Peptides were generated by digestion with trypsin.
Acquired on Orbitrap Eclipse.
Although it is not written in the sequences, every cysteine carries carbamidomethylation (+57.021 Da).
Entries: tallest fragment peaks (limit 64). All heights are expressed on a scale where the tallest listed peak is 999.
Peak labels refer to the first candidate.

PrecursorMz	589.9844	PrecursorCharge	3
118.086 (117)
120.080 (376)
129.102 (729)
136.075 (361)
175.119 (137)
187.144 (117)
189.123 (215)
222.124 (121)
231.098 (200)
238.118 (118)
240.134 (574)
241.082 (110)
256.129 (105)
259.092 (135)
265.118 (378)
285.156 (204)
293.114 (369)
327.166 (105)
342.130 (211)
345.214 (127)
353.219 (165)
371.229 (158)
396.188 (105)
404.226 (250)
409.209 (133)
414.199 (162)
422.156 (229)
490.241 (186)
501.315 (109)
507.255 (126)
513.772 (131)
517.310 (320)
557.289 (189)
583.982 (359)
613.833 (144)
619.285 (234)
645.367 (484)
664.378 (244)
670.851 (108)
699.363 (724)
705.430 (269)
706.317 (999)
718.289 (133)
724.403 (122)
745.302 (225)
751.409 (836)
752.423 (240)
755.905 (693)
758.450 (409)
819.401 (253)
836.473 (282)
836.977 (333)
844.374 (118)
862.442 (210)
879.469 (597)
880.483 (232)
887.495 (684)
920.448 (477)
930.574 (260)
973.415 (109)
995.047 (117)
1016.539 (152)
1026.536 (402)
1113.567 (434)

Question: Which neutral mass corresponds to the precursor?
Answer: M = (m/z − 1.00728) × 3 = 1766.931 Da.

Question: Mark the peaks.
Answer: 345.21 = y3 +PTK, 501.32 = y4 +R, 664.38 = y5 +Y, 751.41 = y6 +S, 879.47 = y7 +Q, 1026.54 = y8 +F, 513.77 = y8++, 1113.57 = y9 +S, 557.29 = y9++, 613.83 = y10++ +L, 670.85 = y11++ +N, 699.36 = y12++ +G, 755.91 = y13++ +I, 371.23 = b3 +EKI, 129.10 = y1-H2O, 862.44 = y7-NH3, 240.13 = b2-H2O, 353.22 = b3-H2O, 724.40 = b7-H2O, 583.98 = prec-H2O+++, 285.16 = internal IGN, 120.08 = immonium F, 136.08 = immonium Y

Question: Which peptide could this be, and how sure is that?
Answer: EKIGNLSFQSYRPTK, confident, 99%
Further peaks fit a co-eluting peptide: YEELQITAGR/2 at m/z 590.30, with 175.12 = y1, 293.11 = b2, 404.23 = y4, 422.16 = b3, 517.31 = y5, 645.37 = y6, 758.45 = y7, 887.50 = y8, 1016.54 = y9